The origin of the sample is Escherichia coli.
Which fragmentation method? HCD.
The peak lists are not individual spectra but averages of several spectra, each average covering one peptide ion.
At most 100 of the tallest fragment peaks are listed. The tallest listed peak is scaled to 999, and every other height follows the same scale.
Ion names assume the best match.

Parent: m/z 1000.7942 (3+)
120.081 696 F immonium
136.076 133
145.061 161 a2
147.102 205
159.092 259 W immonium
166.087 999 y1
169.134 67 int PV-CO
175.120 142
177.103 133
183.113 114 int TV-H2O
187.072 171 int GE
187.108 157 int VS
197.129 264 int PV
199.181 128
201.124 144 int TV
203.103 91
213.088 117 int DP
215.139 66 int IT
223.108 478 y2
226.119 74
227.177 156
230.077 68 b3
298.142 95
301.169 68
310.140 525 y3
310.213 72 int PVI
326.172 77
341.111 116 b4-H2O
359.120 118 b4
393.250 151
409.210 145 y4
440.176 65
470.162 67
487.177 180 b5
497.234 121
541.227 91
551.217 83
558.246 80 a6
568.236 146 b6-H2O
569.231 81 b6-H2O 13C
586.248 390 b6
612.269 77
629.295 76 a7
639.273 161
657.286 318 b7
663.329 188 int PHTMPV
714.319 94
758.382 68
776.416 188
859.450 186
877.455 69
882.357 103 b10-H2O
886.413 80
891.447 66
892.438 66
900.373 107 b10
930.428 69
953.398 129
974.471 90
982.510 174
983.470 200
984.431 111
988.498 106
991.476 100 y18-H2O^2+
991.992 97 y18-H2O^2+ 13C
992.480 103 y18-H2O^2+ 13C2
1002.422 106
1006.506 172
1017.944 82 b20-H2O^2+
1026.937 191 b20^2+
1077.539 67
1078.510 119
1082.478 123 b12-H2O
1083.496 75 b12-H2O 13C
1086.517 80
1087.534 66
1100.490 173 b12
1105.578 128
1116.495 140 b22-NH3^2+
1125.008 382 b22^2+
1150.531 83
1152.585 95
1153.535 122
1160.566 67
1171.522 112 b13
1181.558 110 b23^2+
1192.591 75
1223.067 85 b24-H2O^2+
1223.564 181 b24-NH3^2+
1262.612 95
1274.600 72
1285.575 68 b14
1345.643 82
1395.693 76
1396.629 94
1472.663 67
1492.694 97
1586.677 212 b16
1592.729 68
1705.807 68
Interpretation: GDGEQVAGGETVANWDPHTMPVITEVSGF (confident, 99%)
Calculated monoisotopic mass: 2999.3607 Da; Explained intensity: 60%; Taxon: Escherichia coli